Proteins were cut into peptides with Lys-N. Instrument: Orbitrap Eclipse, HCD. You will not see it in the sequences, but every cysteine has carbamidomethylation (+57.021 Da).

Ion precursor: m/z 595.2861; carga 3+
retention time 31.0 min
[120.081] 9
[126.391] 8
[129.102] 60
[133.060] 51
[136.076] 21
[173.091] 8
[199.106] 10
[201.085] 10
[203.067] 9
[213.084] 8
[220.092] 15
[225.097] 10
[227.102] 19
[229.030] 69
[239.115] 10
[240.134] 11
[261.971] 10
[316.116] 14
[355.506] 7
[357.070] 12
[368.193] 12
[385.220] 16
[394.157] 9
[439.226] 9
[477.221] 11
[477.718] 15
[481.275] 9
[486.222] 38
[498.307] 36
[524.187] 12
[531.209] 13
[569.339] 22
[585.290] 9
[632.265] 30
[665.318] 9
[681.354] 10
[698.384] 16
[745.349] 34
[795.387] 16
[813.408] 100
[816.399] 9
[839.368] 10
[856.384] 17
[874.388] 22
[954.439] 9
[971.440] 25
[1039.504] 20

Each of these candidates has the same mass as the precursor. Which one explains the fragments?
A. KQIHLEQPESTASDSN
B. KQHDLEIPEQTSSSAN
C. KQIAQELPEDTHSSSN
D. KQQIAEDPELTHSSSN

D

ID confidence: very strong
Assigned peaks:
120.081,b(2)-H2O 2+
133.060,y(1)
173.091,int. AE-CO
199.106,int. PE-CO
201.085,int. AE
203.067,y(2)-NH3
220.092,y(2)
225.097,int. HS
227.102,int. PE
239.115,int. TH
240.134,b(2)-NH3
368.193,b(3)-NH3
385.220,b(3)
394.157,y(4)
439.226,int. LTHS
477.221,y(9)-H2O 2+
477.718,y(9)-NH3 2+
481.275,b(4)-NH3
486.222,y(9) 2+
498.307,b(4)
531.209,y(5)
569.339,b(5)
632.265,y(6)
681.354,b(6)-NH3
698.384,b(6)
745.349,y(7)
795.387,b(7)-H2O
813.408,b(7)
856.384,y(8)-H2O
874.388,y(8)
971.440,y(9)
1039.504,b(9)